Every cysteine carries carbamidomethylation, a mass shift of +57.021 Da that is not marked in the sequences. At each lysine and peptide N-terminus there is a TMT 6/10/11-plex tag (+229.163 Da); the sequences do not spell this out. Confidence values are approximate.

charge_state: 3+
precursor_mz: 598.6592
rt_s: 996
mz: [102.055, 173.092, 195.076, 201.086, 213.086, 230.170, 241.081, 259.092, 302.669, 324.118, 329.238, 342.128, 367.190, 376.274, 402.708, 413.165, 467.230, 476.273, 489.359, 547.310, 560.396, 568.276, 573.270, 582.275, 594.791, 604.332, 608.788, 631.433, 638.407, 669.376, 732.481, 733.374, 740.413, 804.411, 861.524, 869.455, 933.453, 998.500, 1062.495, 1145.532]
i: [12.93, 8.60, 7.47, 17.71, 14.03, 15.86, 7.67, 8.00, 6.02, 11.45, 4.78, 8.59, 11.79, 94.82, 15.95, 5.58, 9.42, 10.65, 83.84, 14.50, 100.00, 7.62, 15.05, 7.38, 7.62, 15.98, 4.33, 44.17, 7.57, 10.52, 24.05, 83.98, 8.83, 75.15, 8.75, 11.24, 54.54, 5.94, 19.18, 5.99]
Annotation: 560.396: y3, 376.274: y1, 733.374: b5, 489.359: y2, 804.411: b6, 933.453: b7, 631.433: y4, 732.481: y5, 1062.495: b8, 201.086: int(EA), 604.332: b4, 230.170: intact tag, 547.310: b3, 102.055: Imm-E, 869.455: b7-CH4SO, 476.273: b2, 669.376: b5-CH4SO, 740.413: b6-CH4SO, 861.524: y6, 173.092: int(TA), 259.092: int(EE), 241.081: int(EE-H2O), 1145.532: b9-H2O, 998.500: b8-CH4SO, 329.238: b1
First choice: VM[Oxidation]AGEAEETAAIK
P(correct): 99%
Mods: oxidation on M2
Calculated monoisotopic mass: 1792.9646 Da
Error: -4.9 ppm
Bonds covered: 12 of 12
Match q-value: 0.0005
From protein: 2-nitropropane dioxygenase-like protein (CTHT_0038630, G0S8M6)
Position in protein: 300-312
Taxon: Chaetomium thermophilum
Measured neutral mass: 1792.956 Da

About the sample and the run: Source species: Thermochaetoides thermophila. Sample details: strain: CGMCC 3.17990; material: mycelium; medium: CCM medium; time: 3 days growth; temperature: 30, 50 and 55 °C mixed in one TMT set; fraction: 5. Proteolysis was carried out with trypsin. Mass spectrometer: Q Exactive Plus. Fragmentation method: HCD.